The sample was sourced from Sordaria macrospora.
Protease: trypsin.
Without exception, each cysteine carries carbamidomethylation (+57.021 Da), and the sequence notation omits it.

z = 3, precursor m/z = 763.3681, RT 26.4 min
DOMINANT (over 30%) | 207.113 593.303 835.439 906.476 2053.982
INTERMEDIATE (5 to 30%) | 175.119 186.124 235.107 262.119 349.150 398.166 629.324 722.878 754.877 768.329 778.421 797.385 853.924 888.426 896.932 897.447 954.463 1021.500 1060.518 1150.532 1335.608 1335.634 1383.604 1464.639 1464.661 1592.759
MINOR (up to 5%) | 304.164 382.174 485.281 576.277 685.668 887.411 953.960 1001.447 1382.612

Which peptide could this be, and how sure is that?
AYFNSLKEGQEDAGGKPYSAR
Conf.: 99%

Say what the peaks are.
175.119 -> y1 | 186.124 -> int(GK) | 207.113 -> a2 | 235.107 -> b2 | 262.119 -> int(FN) | 349.150 -> int(FNS) | 382.174 -> b3 | 576.277 -> y5-NH3 | 593.303 -> y5 | 778.421 -> y7 | 835.439 -> y8 | 888.426 -> b17-NH3 2+ | 896.932 -> b17 2+ | 906.476 -> y9 | 953.960 -> y18 2+ | 1021.500 -> y10 | 1150.532 -> y11 | 1335.634 -> y13 | 1382.612 -> b12 | 1383.604 -> b12 isotope | 1464.661 -> y14 | 1592.759 -> y15 | 2053.982 -> y19